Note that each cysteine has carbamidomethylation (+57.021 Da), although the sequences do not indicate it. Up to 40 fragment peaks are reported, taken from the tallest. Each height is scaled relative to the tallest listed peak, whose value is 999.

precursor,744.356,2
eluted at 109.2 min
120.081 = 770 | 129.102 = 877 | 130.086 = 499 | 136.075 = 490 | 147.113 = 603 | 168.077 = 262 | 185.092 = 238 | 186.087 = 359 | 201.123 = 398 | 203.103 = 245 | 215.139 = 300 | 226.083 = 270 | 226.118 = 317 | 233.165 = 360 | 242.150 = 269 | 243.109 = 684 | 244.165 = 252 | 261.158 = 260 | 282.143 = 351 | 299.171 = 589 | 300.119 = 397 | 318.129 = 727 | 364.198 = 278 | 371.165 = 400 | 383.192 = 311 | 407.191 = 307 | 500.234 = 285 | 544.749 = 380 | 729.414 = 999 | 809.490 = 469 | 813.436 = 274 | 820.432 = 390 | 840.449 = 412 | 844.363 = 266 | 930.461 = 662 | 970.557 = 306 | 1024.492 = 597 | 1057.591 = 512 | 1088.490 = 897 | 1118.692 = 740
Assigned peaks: 147.113: y1 +K; 844.363: y7; 1088.490: y9 +PF; 544.749: y9++; 186.087: b2 +QG; 299.171: b3 +L; 129.102: y1-H2O; 130.086: y1-NH3; 1024.492: y9-CH4SO; 168.077: b2-H2O; 282.143: b3-NH3; 383.192: b4-NH3; 120.081: immonium F
Peptide: QGLTPFACAM(ox)TFK
Conf.: good, 90%
Lower-ranked matches: n/a
Mods: oxidation on M10
Explained intensity: 38%
Cleavages seen: 5 of 12
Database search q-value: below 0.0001
Protein match: Rabankyrin-5 (ANKFY1, Q9P2R3)
Neutral mass: 1486.697 Da
Order taken from the database: Q1-G2, P5-F6, A7-F12

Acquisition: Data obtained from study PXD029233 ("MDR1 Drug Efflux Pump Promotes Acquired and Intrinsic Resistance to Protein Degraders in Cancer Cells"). Species sampled: Homo sapiens. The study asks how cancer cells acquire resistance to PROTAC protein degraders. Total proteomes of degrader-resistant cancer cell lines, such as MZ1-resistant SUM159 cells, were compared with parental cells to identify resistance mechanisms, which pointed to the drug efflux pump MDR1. The sample: strain: SUM159; material: cancer cells; resistance: MZ1-resistant; extract: total proteome. Enzyme: trypsin. Spectra were acquired by HCD fragmentation.